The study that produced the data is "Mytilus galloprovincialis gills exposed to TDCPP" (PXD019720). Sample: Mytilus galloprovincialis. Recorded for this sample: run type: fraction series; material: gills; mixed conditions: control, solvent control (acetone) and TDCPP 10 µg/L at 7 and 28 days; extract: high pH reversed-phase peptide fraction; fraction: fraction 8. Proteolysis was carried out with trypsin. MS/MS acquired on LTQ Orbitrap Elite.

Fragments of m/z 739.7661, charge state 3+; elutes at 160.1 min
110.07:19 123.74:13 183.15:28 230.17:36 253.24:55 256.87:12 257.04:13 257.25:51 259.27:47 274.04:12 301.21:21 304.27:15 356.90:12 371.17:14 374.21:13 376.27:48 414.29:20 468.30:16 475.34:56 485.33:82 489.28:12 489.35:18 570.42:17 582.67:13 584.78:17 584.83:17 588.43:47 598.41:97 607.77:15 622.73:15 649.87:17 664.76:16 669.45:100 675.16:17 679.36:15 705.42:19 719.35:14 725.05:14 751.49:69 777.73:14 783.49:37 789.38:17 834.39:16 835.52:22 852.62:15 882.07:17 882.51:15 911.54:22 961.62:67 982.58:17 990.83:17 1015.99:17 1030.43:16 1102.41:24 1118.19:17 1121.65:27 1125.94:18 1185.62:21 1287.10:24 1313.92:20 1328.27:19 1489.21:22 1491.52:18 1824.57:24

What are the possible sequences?
(tmt)-AIAIANQANC(cam)PLYIVK(tmt) (99%)

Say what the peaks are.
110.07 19 none
123.74 13 none
183.15 28 none
230.17 36 cleaved tag
253.24 55 none
256.87 12 none
257.04 13 none
257.25 51 none
259.27 47 none
274.04 12 none
301.21 21 b1
304.27 15 none
356.90 12 none
371.17 14 C(cam)PL internal
374.21 13 PLY internal
376.27 48 y1
414.29 20 b2
468.30 16 none
475.34 56 y2
485.33 82 b3
489.28 12 none
489.35 18 none
570.42 17 y3-H2O
582.67 13 none
584.78 17 none
584.83 17 none
588.43 47 y3
598.41 97 b4
607.77 15 none
622.73 15 none
649.87 17 none
664.76 16 none
669.45 100 b5
675.16 17 none
679.36 15 none
705.42 19 none
719.35 14 none
725.05 14 none
751.49 69 y4
777.73 14 none
783.49 37 b6
789.38 17 none
834.39 16 none
835.52 22 none
852.62 15 none
882.07 17 none
882.51 15 none
911.54 22 b7
961.62 67 y6
982.58 17 b8
990.83 17 none
1015.99 17 none
1030.43 16 none
1102.41 24 none
1118.19 17 none
1121.65 27 y7
1125.94 18 none
1185.62 21 none
1287.10 24 none
1313.92 20 none
1328.27 19 none
1489.21 22 none
1491.52 18 none
1824.57 24 none

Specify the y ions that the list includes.
y1, y2, y3, y4, y6 and y7.